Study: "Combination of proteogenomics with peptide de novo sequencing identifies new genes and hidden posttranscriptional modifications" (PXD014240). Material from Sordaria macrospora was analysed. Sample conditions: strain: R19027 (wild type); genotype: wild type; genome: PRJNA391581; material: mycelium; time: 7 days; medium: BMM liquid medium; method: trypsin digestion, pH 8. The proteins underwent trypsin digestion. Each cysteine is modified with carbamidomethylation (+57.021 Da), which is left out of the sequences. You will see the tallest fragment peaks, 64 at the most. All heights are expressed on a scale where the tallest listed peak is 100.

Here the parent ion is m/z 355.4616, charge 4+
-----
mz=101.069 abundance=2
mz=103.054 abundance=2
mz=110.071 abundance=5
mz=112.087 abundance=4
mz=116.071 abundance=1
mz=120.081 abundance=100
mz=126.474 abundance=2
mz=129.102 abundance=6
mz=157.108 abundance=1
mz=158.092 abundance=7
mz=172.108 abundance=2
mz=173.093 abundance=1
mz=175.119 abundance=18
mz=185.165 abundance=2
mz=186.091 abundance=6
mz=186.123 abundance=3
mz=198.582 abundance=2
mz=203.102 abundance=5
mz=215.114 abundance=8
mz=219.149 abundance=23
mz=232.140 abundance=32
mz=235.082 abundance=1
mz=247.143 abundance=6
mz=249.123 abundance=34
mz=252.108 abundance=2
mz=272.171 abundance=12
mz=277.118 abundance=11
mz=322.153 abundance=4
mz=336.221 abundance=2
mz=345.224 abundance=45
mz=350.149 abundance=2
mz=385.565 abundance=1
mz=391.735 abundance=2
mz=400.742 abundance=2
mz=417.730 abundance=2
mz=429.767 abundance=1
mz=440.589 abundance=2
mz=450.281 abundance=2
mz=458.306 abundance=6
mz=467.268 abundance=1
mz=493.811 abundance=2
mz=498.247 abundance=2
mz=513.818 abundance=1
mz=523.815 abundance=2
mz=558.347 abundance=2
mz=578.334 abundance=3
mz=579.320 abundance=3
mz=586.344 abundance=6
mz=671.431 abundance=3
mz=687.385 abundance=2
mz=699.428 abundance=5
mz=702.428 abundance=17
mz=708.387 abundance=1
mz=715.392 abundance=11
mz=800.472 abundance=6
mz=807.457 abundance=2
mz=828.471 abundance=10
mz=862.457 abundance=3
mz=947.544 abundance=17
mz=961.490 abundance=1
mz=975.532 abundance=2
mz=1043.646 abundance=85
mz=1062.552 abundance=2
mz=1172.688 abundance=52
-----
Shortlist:
- VFEGKRPFIIGR | confident, 99%
Modified residues: none; Precursor mass error: -1.5 ppm; Intensity explained: 76%; Bonds covered: 10 of 11; Protein: alpha-glucosidase (SMACR_05780, A0A8S8ZEP9); Protein positions: 838-849; Observed mass: 1417.817 Da
Ions assigned: y1 (175.119), y2 (232.140), y3 (345.224), y4 (458.306), y6 (702.428), y7++ (429.767), y8++ (493.811), y9 (1043.646), y10 (1172.688), y11+++ (440.589), b2 (247.143), y1-H2O (157.108), y1-NH3 (158.092), y2-NH3 (215.114), y9-NH3++ (513.818), y10-NH3++ (578.334), a2 (219.149), GK internal (186.123), FE-CO internal (249.123), FE internal (277.118), Imm-R-NH3 (112.087), Imm-F (120.081)